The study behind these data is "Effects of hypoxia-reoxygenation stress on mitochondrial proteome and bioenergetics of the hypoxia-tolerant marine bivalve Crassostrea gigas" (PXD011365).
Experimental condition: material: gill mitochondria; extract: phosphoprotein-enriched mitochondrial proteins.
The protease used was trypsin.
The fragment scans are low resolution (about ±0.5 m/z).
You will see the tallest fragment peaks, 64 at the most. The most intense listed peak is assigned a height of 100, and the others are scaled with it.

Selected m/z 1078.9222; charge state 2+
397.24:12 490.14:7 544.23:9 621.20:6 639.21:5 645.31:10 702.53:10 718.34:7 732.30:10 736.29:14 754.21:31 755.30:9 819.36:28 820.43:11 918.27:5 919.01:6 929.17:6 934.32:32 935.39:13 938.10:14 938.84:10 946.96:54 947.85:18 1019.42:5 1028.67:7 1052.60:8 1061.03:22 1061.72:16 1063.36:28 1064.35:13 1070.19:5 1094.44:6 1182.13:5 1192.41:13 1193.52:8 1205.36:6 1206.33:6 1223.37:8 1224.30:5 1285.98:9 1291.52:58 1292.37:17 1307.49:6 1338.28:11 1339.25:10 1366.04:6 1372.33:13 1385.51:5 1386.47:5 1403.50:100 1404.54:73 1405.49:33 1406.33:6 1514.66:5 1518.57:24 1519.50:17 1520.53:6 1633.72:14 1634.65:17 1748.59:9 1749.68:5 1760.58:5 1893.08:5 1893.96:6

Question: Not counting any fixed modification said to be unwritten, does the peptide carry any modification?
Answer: No.

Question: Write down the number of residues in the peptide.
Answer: The peptide is 19 residues long.

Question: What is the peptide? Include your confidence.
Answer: TYGSDDDPNEEDSSTFSYK (99%)

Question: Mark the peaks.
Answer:
397.24: y3
544.23: y4
645.31: y5
732.30: y6
819.36: y7
934.32: y8
1063.36: y9
1192.41: y10
1403.50: y12
702.53: y12 2+
1518.57: y13
1633.72: y14
1748.59: y15
918.27: y16 2+
946.96: y17 2+
639.21: b6
754.21: b7
1094.44: b10
1223.37: b11
1338.28: b12
1760.58: b16
1385.51: y12-H2O
1019.42: y18-H2O 2+
621.20: b6-H2O
736.29: b7-H2O
1205.36: b11-H2O
755.30: b7 13C
820.43: y7 13C
935.39: y8 13C
1064.35: y9 13C
1193.52: y10 13C
1224.30: b11 13C
1339.25: b12 13C
1404.54: y12 13C
1519.50: y13 13C
1634.65: y14 13C
1749.68: y15 13C

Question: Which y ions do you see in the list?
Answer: y3, y4, y5, y6, y7, y8, y9, y10, y12, y13, y14, y15, y16 and y17.

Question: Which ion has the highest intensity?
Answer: That's y12 at m/z 1403.50, in other words the last 12 residues (PNEEDSSTFSYK), charge 1+.